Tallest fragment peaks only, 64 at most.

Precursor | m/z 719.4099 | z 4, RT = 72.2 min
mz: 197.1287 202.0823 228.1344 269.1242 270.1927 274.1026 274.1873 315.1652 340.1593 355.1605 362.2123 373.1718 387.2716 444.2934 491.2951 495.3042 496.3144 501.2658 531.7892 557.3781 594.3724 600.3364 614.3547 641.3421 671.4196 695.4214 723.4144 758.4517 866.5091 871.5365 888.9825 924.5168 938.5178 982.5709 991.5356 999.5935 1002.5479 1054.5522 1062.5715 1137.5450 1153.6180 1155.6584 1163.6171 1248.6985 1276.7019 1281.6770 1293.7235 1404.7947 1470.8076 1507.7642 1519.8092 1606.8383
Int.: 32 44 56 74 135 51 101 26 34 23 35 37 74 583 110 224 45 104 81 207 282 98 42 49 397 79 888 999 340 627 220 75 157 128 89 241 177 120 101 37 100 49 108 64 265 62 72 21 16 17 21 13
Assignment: RLPQVEPGNATLKDSLGVQLSNLGIVR - firm, 99%
Mods: none
Chemical formula: C125H216N38O39
Bonds covered: 18 of 26
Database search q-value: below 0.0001
Source protein: Breast cancer type 1 susceptibility protein homolog (Brca1, P48754)
Position in protein: 136-162
Neutral mass: 2873.610 Da
Order not shown by the fragments: R1-L2, P3-Q4, P7-N9, D14-G17, V26-R27
Ions assigned: 758.4517 y7, 723.4144 b6, 871.5365 y8, 444.2934 y4, 671.4196 y6, 594.3724 b5, 1276.7019 b12, 999.5935 y9, 495.3042 b4, 888.9825 b17++, 557.3781 y5, 1002.5479 b19++, 938.5178 b18++, 270.1927 b2, 982.5709 y9-NH3, 491.2951 y9-H2O++, 1163.6171 b11, 1062.5715 b10, 274.1873 y2, 991.5356 b9, 531.7892 b10++, 695.4214 a6, 387.2716 y3, 269.1242 int(PGN), 1248.6985 a12, 228.1344 int(QV), 202.0823 int(SN), 373.1718 int(DSLG), 362.2123 b6++, 340.1593 int(PGNA), 315.1652 int(LSN), 1404.7947 b13

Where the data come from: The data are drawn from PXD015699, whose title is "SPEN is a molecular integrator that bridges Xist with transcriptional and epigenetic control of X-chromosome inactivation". The sample was sourced from Mus musculus. The proteins had been digested by trypsin. The mass spectrometer used was Q Exactive HF-X, with HCD as the fragmentation method.